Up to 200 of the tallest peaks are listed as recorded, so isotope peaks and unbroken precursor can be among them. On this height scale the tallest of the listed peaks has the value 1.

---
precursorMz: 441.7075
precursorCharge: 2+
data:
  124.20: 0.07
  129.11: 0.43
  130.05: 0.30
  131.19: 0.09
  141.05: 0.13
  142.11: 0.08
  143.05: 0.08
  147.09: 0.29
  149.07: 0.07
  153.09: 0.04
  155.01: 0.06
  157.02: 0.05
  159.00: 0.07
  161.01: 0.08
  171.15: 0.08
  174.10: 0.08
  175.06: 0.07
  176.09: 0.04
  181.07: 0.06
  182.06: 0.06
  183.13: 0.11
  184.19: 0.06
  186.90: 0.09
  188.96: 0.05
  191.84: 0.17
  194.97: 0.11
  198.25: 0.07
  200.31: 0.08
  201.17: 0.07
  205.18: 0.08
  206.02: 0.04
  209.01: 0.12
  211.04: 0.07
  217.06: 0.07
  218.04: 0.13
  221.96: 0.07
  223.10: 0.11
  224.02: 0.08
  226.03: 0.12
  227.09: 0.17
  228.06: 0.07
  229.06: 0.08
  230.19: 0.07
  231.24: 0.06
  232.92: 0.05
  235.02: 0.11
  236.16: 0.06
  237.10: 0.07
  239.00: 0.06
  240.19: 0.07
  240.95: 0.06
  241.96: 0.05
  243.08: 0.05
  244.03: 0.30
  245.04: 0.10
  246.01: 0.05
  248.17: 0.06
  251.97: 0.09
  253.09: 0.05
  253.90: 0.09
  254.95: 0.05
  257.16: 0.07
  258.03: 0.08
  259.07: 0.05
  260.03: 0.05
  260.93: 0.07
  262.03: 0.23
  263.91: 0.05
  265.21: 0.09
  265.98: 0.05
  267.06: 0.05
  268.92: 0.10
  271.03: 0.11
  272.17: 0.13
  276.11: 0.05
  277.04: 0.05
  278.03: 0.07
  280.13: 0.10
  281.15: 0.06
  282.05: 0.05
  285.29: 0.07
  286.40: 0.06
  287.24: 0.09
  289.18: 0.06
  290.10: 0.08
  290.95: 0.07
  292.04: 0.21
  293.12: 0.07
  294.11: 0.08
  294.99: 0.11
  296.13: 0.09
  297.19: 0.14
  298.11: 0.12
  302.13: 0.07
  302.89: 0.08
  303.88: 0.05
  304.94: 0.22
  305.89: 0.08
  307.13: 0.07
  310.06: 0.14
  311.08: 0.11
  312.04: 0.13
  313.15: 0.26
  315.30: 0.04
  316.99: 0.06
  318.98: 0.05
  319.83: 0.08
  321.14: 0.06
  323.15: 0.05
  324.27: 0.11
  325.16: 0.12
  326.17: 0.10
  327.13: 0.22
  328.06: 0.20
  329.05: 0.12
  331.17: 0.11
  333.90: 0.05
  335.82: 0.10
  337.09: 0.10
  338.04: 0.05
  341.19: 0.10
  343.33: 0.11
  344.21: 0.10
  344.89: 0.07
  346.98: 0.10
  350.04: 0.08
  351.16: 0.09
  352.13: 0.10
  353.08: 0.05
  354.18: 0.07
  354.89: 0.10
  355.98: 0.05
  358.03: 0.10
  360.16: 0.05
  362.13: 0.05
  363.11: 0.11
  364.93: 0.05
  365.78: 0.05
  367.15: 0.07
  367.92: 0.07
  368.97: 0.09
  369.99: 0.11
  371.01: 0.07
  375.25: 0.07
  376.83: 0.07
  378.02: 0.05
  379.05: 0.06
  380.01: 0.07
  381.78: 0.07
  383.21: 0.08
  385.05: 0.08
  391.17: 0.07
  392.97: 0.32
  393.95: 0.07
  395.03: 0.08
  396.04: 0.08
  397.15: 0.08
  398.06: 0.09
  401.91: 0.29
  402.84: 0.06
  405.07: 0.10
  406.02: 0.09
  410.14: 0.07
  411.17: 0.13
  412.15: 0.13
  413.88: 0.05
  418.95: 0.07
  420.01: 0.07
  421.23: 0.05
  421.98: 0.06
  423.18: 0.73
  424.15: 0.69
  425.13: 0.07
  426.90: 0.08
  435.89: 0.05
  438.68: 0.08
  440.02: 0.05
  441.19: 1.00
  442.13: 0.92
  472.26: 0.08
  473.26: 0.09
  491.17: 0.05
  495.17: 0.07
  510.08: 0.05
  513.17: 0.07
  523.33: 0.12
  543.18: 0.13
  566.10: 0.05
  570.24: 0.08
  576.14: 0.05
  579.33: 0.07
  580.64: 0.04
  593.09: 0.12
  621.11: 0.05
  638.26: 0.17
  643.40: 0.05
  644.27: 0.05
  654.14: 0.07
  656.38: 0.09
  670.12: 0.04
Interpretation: KS(+79.97)AGSQPK
Confidence: 80%
Other possibilities: KSAGS(+79.97)QPK (15%)
Protein match: Mortality factor 4-like protein 2 (Morf4l2, Q9R0Q4)
Location: 42-49
Species: Mus musculus
Fragment ions for the leading candidate:
y1 147.09
y2 244.03
b3 367.15
y1-H2O 129.11
b2-H2O 278.03
b7-H3PO4 638.26
parent-H3PO4^2 392.97

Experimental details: The sample was taken from Mus musculus. Sample details: material: endothelial cells; extract: phosphopeptide enrichment, Fe-NTA. Recorded on Orbitrap Fusion Lumos. Fragment tolerance: 0.5 m/z.